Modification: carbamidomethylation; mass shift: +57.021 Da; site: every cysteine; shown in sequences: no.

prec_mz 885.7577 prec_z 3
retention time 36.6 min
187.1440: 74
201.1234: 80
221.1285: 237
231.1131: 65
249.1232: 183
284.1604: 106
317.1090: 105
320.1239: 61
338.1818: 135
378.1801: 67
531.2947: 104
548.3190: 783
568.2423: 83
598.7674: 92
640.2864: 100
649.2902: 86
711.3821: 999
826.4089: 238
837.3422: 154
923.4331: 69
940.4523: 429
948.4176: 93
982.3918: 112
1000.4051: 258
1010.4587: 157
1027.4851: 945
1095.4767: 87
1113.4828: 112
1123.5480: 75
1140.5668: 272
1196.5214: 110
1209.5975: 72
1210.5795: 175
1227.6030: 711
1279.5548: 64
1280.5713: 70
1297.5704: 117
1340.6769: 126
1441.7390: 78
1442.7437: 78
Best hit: FTFGDGPDYLTTISLSNDYPIYR - secure, 99%
Formula: C123H175N27O39
Backbone bonds with an ion: 15 of 22
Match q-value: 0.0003
Explained peaks: 711.3821 is y5, 1027.4851 is y8, 548.3190 is y4, 1227.6030 is y10, 940.4523 is y7, 1140.5668 is y9, 1000.4051 is b9, 826.4089 is y6, 221.1285 is a2, 249.1232 is b2, 1210.5795 is y10-NH3, 1010.4587 is y8-NH3, 837.3422 is b8, 338.1818 is y2, 1340.6769 is y11, 1297.5704 is b12-H2O, 1113.4828 is b10, 982.3918 is b9-H2O, 1196.5214 is b11-H2O, 317.1090 is internal-SND, 531.2947 is y4-NH3, 1095.4767 is b10-H2O, 568.2423 is b5, 201.1234 is internal-IS, 1442.7437 is y12 iso1, 1441.7390 is y12, 1123.5480 is y9-NH3, 1209.5975 is y10-H2O, 923.4331 is y7-NH3, 378.1801 is b3-H2O, 231.1131 is b2-H2O, 320.1239 is internal-FGD

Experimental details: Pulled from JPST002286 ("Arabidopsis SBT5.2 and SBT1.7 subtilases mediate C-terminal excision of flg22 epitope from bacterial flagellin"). The sample: organism: Arabidopsis thaliana; strain: Columbia; material: native 2D gel piece of submerged culture medium; genotype: wild type; medium: B5 liquid medium with 1% sucrose; extract: in-gel Lys-C/trypsin digest. Protein digestion was performed with trypsin. Acquired on Q Exactive with HCD.